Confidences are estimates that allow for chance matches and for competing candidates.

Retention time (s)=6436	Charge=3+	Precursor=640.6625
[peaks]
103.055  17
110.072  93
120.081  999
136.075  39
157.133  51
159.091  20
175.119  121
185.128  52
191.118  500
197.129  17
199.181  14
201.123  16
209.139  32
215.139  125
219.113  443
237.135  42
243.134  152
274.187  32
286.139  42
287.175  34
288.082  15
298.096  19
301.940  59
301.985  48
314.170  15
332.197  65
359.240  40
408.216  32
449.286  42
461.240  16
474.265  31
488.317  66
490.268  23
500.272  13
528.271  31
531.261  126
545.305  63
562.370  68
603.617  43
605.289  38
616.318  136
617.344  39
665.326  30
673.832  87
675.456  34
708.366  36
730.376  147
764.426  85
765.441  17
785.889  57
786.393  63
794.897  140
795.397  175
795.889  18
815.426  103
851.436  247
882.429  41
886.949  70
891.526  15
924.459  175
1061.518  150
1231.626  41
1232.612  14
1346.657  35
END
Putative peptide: FALELDGLHC(+57.02)FETIVR - 0.99
Formula: C87H134N22O25S
Theoretical neutral mass: 1918.9611 Da
Matched intensity: 80%
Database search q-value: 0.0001
Neutral mass: 1918.966 Da
Order not shown by the fragments: G7-L8, F11-E12, T13-I14
Fragment ions:
ion	m/z
y1	175.119
y2	274.187
y4	488.317
y6	764.426
y7	924.459
y8	1061.518
y8++	531.261
y10	1231.626
y10++	616.318
y11	1346.657
y11++	673.832
y12++	730.376
y13++	794.897
y14++	851.436
y15++	886.949
b2	219.113
b3	332.197
b4	461.240
y13-H2O++	785.889
a2	191.118
internal-AL-CO	157.133
internal-AL	185.128
internal-TI-H2O	197.129
internal-TI	215.139
internal-LE	243.134
internal-LDG	286.139
internal-HC(+57.02)	298.096
internal-ALE	314.170
imm(H)	110.072
imm(F)	120.081
y13-H2O++ isotope	786.393
y13++ isotope	795.397

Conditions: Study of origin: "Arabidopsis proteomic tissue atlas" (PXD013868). Organism: Arabidopsis thaliana. Recorded for this sample: strain: Columbia-0; genotype: wild type. enzyme=trypsin. The fragmentation method was HCD, and the measurements were made on Q Exactive HF.